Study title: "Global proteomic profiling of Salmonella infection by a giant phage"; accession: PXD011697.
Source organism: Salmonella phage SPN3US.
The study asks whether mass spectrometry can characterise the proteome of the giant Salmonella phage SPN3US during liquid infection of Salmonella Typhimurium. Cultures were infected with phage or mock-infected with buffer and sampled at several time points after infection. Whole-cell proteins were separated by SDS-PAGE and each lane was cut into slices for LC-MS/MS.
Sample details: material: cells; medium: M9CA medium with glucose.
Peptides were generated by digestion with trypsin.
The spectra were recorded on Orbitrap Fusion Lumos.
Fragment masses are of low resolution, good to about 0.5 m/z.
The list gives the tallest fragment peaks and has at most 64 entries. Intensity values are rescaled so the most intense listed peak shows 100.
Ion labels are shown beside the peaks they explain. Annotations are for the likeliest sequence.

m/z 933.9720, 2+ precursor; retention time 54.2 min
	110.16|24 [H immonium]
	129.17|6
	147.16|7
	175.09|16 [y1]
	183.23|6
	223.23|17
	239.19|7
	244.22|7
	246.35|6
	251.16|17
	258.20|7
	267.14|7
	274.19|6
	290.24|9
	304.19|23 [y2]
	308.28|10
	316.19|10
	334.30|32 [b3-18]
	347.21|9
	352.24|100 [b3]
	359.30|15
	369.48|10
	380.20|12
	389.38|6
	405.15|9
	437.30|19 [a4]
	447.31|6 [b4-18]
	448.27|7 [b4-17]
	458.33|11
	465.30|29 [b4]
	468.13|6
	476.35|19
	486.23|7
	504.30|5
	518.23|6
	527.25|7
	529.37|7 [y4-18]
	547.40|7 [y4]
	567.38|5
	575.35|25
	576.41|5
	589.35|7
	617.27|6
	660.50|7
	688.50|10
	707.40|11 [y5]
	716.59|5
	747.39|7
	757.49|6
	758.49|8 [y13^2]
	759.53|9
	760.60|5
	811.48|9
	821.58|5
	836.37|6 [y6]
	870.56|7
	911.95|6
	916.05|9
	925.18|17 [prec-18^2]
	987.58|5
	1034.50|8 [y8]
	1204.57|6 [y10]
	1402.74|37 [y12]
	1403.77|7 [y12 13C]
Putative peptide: ITHLPTGIVVEC[+57.0215]QDER
Confidence: confident
Chemical formula: C79H131N23O27S
Calculated mass: 1865.9305 Da
Precursor error: -0.6 ppm
Intensity explained: 49%
Residues whose order the peaks leave open: I1-H3, P5-T6, G7-I8, Q13-D14